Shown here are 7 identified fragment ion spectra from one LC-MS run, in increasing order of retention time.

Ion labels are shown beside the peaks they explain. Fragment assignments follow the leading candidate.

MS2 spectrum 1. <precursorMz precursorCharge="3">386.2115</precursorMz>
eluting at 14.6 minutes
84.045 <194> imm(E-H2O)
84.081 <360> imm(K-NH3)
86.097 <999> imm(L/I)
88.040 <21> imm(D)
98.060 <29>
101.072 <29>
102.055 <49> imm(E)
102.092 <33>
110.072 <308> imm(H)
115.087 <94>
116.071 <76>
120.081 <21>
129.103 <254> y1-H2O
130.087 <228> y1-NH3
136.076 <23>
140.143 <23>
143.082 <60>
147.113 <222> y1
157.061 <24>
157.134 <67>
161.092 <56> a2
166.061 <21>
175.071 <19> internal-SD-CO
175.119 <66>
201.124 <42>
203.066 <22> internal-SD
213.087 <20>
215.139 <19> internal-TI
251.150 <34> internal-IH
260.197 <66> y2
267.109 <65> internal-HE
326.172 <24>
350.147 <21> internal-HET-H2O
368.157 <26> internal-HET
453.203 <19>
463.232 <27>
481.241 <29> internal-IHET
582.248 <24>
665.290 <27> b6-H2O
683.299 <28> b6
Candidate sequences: {"TSDIHETIIK": 0.90}

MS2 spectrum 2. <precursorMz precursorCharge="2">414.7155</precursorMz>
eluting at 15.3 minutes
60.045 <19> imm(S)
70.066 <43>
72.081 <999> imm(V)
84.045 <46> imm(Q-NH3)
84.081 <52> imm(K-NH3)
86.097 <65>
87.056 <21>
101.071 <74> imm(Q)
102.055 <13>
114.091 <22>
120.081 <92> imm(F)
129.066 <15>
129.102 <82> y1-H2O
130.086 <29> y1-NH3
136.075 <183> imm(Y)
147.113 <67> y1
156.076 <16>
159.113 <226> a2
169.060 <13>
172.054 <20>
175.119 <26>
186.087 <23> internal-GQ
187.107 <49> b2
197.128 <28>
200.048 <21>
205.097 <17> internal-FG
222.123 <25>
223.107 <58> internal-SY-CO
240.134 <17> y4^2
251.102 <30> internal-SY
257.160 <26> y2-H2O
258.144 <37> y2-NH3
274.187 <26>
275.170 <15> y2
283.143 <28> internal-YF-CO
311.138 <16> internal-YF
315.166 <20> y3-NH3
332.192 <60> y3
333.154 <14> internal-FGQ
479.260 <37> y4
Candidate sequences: {"VSYFGQK": 0.99}

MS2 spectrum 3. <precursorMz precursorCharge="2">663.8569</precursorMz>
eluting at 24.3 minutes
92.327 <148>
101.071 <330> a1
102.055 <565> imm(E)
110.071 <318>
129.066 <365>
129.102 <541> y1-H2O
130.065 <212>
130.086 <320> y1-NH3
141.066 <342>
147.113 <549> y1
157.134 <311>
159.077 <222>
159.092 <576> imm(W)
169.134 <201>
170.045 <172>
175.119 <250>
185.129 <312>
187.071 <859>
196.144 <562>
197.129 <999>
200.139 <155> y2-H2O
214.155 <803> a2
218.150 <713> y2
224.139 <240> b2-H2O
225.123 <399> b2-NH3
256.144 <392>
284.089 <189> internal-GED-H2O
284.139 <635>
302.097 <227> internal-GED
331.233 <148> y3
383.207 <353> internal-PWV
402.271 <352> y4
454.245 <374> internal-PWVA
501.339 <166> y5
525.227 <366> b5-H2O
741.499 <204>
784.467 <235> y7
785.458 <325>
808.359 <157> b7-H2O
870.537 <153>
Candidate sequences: {"QLGEDPWVAIAK": 0.99}

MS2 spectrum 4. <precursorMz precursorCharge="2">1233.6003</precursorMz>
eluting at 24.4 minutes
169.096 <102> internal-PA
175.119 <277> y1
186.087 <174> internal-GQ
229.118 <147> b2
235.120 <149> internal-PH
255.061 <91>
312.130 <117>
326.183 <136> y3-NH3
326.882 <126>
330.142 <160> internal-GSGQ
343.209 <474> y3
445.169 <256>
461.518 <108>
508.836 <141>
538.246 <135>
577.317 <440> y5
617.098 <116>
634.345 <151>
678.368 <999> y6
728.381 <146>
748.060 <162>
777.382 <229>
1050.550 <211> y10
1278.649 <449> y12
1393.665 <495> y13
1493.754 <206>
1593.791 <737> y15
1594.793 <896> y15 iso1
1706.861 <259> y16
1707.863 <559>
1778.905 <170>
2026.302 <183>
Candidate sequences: {"IDGSGQMAITVDVEVASDTPHPAR": 0.90}

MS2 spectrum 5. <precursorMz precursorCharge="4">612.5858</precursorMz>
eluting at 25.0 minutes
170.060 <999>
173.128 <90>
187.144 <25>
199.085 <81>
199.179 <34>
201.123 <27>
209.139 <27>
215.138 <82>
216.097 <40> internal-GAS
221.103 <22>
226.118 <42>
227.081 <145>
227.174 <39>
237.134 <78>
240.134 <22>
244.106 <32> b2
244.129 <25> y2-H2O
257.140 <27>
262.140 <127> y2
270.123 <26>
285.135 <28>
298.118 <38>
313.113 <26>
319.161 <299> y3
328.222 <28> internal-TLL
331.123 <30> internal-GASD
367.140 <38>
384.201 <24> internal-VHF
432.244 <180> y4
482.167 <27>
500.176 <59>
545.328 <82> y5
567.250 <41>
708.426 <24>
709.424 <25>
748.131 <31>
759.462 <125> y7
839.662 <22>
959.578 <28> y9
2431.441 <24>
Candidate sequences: {"WGASDVHFVRPVHTVTLLLGDK": 0.90}

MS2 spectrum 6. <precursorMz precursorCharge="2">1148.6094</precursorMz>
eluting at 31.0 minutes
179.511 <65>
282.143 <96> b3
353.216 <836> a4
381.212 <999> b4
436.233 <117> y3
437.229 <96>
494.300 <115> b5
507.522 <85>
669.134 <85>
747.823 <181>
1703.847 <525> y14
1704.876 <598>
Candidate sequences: {"[Gln->pyro-Glu]-QVAVLVPTTLLAQQHYDNFR": 0.90}

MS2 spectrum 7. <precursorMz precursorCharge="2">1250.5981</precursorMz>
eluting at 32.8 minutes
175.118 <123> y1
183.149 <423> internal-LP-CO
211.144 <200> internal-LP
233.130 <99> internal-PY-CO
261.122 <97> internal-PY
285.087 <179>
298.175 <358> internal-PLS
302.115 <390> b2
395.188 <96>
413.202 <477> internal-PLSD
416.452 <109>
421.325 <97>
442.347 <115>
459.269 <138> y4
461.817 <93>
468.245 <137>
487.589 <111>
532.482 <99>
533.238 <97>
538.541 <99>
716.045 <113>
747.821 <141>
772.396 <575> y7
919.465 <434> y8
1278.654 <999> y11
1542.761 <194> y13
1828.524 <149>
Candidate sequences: {"WDLPLSDMYTPYVFPSENGLR": 0.90}

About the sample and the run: For digestion, trypsin was used. The experiment used HCD for fragmentation.